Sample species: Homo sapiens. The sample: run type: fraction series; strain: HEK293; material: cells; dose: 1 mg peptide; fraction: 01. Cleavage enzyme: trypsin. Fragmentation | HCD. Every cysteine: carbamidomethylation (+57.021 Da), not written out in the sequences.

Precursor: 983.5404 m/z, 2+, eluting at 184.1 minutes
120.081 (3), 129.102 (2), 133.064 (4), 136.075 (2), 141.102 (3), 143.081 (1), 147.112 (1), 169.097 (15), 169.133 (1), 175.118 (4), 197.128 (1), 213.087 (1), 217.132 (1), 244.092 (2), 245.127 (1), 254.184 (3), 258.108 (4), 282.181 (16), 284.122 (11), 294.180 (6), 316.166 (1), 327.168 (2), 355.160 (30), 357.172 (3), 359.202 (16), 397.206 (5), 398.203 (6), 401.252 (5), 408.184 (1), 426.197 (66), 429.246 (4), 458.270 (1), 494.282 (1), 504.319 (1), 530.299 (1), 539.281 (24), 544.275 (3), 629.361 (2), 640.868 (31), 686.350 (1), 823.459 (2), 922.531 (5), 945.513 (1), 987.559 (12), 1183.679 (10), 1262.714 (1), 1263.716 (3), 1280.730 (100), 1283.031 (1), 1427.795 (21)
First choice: [Carbamyl]-VDPALFPPVPLFTAVPSR
Probability: 99%
Other contenders: none in contention
Modifications: carbamylation on the N-terminus
Formula: C94H144N22O24
Calculated monoisotopic mass: 1965.0724 Da
Matched intensity: 91%
Backbone bonds with an ion: 11 of 17
Organism: Homo sapiens
Residues the ladder does not order: P8-V9, P10-A14, P16-S17
Annotation: 120.081 F immonium | 141.102 int(PA-CO) | 143.081 b1 | 169.097 int(PA) | 169.133 int(PV-CO) | 175.118 y1 | 197.128 int(PV) | 213.087 int(DP) | 217.132 int(FP-CO) | 245.127 int(FP) | 258.108 b2 | 282.181 int(PAL) | 284.122 int(DPA) | 294.180 int(PPV) | 327.168 a3 | 355.160 b3 | 359.202 y3 | 397.206 int(DPAL) | 398.203 a4 | 408.184 b4-H2O | 426.197 b4 | 429.246 int(PALF) | 458.270 y4 | 494.282 y9^2+ | 504.319 int(PPVPL) | 530.299 int(PLFTA) | 539.281 b5 | 629.361 int(PLFTAV) | 640.868 y12^2+ | 686.350 b6 | 987.559 y9 | 1183.679 y11 | 1262.714 y12-H2O | 1280.730 y12 | 1427.795 y13